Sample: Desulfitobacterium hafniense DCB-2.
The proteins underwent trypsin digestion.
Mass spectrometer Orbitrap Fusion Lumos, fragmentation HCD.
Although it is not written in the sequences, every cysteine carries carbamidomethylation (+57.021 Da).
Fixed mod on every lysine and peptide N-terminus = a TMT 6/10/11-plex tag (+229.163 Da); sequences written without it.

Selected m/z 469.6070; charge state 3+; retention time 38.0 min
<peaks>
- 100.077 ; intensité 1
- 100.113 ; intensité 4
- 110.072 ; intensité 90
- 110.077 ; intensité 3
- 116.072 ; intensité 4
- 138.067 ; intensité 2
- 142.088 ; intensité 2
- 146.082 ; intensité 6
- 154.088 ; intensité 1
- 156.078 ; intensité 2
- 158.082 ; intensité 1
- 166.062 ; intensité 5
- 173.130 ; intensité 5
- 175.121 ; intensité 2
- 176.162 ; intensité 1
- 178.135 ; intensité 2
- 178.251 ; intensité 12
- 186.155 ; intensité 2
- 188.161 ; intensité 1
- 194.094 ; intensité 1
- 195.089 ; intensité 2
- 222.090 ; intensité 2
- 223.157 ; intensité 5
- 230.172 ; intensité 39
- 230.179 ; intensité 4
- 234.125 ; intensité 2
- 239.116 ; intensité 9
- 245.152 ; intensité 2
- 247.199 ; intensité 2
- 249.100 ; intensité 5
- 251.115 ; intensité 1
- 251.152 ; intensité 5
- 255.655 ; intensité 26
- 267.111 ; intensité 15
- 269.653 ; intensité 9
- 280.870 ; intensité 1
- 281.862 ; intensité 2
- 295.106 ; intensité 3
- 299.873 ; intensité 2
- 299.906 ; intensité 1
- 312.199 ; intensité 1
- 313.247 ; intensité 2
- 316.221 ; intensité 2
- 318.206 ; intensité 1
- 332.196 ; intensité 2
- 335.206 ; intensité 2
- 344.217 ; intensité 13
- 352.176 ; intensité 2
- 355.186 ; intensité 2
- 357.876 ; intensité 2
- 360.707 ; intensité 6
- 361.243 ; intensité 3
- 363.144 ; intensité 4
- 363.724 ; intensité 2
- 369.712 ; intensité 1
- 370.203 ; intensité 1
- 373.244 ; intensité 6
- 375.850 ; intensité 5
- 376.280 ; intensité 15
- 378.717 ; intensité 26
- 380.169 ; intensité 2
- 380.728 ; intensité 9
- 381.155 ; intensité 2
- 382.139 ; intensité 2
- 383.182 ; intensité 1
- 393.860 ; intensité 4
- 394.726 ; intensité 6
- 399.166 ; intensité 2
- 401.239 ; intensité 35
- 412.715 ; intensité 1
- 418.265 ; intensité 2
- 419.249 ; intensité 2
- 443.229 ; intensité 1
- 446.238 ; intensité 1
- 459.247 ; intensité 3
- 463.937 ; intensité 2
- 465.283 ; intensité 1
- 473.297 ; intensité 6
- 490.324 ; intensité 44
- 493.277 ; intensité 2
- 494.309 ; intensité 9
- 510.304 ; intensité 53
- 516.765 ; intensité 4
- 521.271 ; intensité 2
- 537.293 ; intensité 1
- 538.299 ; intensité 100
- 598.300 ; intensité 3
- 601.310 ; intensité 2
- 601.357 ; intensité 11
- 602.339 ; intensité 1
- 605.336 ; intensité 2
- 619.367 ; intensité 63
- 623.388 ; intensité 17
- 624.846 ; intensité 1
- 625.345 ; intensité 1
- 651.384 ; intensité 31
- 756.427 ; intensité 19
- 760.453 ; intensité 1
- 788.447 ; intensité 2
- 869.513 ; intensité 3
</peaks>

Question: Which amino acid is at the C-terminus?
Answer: Lysine, i.e. K.

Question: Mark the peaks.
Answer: {"376.28": "y1", "490.32": "y2", "619.37": "y3", "756.43": "y4", "378.72": "y4²⁺", "869.51": "y5", "344.22": "b1", "401.24": "b2", "538.30": "b3", "269.65": "b3²⁺", "651.38": "b4", "788.45": "b5", "394.73": "b5²⁺", "459.25": "b6²⁺", "473.30": "y2-NH3", "601.36": "y3-H2O", "602.34": "y3-NH3", "369.71": "y4-H2O²⁺", "370.20": "y4-NH3²⁺", "521.27": "b3-NH3", "316.22": "a1", "373.24": "a2", "510.30": "a3", "623.39": "a4", "760.45": "a5", "195.09": "internal-GH", "223.16": "internal-HI-CO", "239.12": "internal-HE-CO", "249.10": "internal-HE-H2O", "251.15": "internal-HI", "267.11": "internal-HE", "363.14": "internal-HEN-H2O", "381.16": "internal-HEN", "110.07": "imm(H)", "230.17": "intact tag"}

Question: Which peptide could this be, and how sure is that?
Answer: NGHIHENK
Match probability: 0.99
Runners-up: none